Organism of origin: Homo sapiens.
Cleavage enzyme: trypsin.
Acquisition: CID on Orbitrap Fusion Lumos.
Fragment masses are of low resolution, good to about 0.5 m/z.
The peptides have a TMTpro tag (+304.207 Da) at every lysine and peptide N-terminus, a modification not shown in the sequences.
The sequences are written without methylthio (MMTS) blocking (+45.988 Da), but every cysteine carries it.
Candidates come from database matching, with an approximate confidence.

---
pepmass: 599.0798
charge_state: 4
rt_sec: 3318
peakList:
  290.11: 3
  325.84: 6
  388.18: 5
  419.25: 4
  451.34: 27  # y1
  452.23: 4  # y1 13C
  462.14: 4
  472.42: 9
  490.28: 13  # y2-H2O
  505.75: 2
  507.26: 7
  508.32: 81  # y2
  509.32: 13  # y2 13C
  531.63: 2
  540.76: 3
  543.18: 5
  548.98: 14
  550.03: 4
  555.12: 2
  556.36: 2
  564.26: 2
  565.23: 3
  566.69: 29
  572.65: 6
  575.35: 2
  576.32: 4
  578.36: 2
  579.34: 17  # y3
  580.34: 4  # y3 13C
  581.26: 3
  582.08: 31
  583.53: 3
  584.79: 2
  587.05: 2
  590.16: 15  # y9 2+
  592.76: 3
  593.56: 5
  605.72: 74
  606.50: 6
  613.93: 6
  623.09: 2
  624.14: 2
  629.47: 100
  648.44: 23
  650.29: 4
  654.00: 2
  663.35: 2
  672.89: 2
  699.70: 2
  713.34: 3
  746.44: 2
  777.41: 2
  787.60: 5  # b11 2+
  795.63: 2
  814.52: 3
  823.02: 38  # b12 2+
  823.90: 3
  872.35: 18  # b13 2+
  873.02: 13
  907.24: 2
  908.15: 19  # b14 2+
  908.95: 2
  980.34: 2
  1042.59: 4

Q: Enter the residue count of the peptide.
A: It has 17 residues.

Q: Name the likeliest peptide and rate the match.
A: ELFQTPGHTEEAVAAGK, confident, 98%